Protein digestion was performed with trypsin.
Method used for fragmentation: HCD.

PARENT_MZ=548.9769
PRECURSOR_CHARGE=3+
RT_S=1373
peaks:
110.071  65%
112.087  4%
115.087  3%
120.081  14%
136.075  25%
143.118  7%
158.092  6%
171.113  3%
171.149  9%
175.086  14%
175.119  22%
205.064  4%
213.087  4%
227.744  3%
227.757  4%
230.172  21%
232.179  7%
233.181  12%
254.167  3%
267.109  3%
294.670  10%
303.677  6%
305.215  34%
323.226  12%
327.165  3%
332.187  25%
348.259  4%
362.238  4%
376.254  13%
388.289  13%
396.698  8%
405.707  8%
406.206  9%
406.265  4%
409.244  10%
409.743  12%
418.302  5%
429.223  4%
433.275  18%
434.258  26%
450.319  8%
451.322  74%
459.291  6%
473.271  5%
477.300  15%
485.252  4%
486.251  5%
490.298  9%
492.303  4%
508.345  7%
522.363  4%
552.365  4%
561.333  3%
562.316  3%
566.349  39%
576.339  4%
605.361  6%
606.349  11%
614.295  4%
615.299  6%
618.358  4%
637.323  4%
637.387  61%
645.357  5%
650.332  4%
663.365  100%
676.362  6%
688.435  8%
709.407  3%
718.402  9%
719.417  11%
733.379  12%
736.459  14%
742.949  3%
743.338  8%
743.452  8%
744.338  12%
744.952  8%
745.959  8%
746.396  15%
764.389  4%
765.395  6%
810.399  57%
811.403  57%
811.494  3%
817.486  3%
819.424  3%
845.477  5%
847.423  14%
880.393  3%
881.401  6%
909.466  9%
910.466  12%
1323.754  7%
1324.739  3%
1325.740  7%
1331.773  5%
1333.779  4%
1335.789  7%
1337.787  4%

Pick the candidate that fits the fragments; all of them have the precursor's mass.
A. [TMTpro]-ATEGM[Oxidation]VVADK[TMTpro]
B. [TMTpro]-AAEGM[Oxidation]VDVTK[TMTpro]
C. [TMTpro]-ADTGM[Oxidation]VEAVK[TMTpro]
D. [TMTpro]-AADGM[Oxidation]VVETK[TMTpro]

A. Matched b and y ions by option: 10 for A, 5 for B, 2 for C and 4 for D.

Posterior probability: 99%
Ions assigned:
663.365	b4
451.322	y1
637.387	y3
811.403	b5 iso1
810.399	b5
566.349	y2
305.215	tag ion
477.300	b2
736.459	y4
376.254	b1
719.417	y4-NH3
606.349	b3
909.466	b6
459.291	b2-H2O
645.357	b4-H2O
845.477	b6-CH4SO
348.259	a1